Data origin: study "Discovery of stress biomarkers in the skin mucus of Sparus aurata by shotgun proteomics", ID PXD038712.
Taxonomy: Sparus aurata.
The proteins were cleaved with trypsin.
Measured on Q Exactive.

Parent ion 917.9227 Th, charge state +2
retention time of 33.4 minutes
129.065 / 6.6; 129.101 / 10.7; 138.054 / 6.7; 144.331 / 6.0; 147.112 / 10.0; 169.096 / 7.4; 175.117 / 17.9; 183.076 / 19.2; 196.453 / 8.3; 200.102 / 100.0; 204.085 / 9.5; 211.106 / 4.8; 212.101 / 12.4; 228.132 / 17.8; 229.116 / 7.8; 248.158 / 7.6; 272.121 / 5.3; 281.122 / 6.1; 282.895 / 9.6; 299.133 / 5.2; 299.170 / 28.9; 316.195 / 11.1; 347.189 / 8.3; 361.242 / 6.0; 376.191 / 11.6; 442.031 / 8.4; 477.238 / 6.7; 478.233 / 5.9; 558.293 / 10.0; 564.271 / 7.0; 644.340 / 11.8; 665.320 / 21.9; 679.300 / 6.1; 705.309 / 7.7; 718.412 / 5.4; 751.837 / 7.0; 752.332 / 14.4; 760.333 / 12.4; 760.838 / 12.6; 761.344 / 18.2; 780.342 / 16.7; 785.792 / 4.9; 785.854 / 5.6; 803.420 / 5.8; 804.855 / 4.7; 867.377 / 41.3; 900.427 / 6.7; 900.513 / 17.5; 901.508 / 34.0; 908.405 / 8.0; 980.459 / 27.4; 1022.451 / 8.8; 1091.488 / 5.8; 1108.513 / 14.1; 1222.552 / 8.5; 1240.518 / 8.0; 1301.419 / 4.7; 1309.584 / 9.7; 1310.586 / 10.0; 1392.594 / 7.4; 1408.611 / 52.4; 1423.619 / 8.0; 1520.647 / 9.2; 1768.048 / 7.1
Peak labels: 147.112 y_1 +K, 347.189 y_3 +AE, 478.233 y_4 +M, 679.300 y_6 +NS, 908.405 y_8 +TQ, 1022.451 y_9 +N, 1240.518 y_11 +SM, 1408.611 y_13 +PA, 200.102 b_2 +AQ, 299.170 b_3 +V, 129.101 y_1-H2O, 760.333 y_14-NH3++, 183.076 b_2-NH3, 665.320 b_7-NH3, 760.838 y_14-NH3++ iso1, 761.344 y_14-NH3++ iso2
Match: AQVQPASMNTQNSMAEK
Estimated probability: 0.99
Other contenders: none
Mods: none; Formula: C73H123N23O28S2; Theoretical neutral mass: 1833.8349 Da; Mass error: -2.2 ppm; Bonds covered: 10 of 16; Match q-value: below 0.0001; Protein's organism: Sparus aurata; Precursor neutral mass: 1833.831 Da